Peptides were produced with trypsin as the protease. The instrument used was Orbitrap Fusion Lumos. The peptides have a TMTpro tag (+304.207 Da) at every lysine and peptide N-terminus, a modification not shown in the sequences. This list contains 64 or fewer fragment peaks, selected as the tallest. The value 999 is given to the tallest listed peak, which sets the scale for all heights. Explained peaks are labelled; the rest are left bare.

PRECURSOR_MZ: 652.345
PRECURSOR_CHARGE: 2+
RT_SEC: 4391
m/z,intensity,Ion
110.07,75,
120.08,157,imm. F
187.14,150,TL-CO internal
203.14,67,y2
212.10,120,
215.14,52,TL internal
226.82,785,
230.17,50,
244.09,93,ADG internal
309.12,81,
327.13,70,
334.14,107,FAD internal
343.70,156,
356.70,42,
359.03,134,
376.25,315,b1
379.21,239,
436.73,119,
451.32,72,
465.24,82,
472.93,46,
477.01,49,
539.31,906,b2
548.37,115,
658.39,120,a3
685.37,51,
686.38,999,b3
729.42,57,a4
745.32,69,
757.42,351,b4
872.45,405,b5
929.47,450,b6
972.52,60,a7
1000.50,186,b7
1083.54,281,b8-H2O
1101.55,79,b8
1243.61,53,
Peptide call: AYFADGATLA, probability 99%
Modifications: only the fixed ones | Molecular formula: C54[13C]7H91N11[15N]2O18 | Backbone bonds with an ion: 8 of 9 | Specificity: one end was not made by the enzyme | Residues the ladder does not order: L9-A10